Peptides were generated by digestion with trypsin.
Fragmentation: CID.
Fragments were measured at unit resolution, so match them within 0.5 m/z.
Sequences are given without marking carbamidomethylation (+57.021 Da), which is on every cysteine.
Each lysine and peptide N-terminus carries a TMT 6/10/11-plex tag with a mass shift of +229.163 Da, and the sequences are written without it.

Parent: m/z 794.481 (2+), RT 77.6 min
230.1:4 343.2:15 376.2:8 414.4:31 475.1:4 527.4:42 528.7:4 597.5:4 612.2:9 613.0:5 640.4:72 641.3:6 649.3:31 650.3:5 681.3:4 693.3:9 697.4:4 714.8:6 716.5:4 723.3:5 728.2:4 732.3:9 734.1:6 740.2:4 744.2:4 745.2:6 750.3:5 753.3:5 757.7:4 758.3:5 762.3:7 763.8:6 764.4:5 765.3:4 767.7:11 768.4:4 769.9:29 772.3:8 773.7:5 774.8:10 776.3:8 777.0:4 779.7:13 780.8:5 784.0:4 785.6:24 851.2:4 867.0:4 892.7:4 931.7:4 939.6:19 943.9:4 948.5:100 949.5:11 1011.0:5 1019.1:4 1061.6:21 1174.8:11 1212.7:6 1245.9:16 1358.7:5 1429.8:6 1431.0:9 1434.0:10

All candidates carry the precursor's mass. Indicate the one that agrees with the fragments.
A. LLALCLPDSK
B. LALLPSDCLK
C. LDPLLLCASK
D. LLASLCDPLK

Answer: B

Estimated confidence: 0.99
Peaks accounted for: b1 = 343.2 | y1 = 376.2 | b2 = 414.4 | b3 = 527.4 | b4 = 640.4 | b4 13C = 641.3 | y3 = 649.3 | y3 13C = 650.3 | y4 = 764.4 | precursor-18(2+) = 785.6 | b7 = 939.6 | y6 = 948.5 | y6 13C = 949.5 | y7 = 1061.6 | y8 = 1174.8 | b9 = 1212.7 | y9 = 1245.9